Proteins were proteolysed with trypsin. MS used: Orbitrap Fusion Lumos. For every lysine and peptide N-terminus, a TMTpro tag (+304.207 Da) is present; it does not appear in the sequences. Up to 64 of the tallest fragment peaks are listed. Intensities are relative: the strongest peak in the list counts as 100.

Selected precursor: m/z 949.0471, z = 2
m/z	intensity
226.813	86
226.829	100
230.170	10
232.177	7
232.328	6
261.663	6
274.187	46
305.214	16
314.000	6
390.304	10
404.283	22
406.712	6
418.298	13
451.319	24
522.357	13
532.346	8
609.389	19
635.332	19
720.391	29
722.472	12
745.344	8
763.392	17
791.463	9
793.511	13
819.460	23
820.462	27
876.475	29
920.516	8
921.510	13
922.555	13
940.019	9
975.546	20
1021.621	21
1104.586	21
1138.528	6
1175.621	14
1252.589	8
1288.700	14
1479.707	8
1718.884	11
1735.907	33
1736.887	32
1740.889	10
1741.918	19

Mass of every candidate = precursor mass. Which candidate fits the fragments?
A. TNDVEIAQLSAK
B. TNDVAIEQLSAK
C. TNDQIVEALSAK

Option: C; peptide: TNDQIVEALSAK. In terms of matched b and y ions, the counts are 7 for A, 7 for B and 14 for C.

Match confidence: 0.99
Ions assigned: y1+ = 451.319, y2+ = 522.357, y3+ = 609.389, y4+ = 722.472, y5+ = 793.511, y6+ = 922.555, y7+ = 1021.621, b3+ = 635.332, b4+ = 763.392, b5+ = 876.475, b6+ = 975.546, b7+ = 1104.586, b8+ = 1175.621, b9+ = 1288.700, intact tag = 305.214